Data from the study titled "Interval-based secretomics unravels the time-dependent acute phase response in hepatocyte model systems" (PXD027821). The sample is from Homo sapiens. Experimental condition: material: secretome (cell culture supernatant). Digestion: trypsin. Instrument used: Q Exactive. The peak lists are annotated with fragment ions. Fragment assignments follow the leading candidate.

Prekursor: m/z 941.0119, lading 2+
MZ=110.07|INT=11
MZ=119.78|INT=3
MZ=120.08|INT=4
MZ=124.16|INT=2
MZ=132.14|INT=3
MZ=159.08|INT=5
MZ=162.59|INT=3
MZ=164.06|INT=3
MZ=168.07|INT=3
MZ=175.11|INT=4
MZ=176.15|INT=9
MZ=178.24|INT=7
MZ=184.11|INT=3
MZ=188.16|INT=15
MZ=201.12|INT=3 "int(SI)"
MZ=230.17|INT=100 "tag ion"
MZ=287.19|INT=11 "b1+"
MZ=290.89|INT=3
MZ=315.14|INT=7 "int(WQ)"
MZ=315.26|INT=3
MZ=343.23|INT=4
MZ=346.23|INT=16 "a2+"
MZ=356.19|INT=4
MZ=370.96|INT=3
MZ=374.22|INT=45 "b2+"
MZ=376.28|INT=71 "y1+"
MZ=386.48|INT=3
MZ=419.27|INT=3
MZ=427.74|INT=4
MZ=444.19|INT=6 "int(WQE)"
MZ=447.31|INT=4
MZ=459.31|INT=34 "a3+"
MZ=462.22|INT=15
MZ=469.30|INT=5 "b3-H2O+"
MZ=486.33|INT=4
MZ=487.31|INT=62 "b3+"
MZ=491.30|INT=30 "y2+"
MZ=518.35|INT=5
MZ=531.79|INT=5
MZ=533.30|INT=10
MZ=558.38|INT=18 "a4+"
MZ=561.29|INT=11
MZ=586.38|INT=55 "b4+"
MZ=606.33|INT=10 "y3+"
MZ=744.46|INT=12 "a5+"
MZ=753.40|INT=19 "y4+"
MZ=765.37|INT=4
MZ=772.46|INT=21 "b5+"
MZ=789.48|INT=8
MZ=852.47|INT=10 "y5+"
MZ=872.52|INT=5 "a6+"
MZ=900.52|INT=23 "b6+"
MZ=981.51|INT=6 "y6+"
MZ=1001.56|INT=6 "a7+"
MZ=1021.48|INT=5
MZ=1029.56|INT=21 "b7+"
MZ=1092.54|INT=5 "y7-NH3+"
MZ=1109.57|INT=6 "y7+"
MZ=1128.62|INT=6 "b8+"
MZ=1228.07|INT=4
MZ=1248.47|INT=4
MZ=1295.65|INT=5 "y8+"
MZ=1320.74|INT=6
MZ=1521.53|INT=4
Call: (tmt)-GSIVWQEVFDDK(tmt)
Certainty: 99%
Matched intensity: 77% | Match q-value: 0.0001 | Protein's organism: Homo sapiens | Measured neutral mass: 1880.009 Da | Residues whose order the peaks leave open: none